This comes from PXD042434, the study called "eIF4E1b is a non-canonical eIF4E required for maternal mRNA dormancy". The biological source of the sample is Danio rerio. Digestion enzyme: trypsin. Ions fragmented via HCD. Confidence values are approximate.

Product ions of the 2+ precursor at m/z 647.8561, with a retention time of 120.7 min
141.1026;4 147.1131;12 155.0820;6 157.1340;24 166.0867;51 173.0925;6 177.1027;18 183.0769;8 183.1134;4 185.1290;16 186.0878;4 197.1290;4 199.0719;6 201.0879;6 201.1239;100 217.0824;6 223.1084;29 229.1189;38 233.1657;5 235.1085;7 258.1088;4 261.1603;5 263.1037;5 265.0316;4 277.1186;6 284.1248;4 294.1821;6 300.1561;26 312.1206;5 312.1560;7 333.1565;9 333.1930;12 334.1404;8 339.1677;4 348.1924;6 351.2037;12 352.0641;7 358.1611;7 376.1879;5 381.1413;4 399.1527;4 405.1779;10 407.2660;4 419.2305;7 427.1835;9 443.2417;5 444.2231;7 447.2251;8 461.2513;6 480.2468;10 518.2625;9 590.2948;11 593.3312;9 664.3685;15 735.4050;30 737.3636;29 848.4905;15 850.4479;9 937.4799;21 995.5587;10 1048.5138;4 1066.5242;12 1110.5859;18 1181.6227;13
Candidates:
#1 IADFLAALEGFK	high
Theoretical neutral mass: 1293.6969 Da
Precursor mass error: +0.6 ppm
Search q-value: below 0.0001
Precursor neutral mass: 1293.698 Da
Marked peaks: y1 (147.1131); a2 (157.1340); b2 (185.1290); y2 (294.1821); b3 (300.1561); y3-H2O (333.1930); int ADF (334.1404); y3 (351.2037); int DFL (376.1879); a4 (419.2305); b4 (447.2251); y4 (480.2468); y5 (593.3312); y6 (664.3685); y7 (735.4050); y8 (848.4905); y9 (995.5587); y10 (1110.5859); y11 (1181.6227)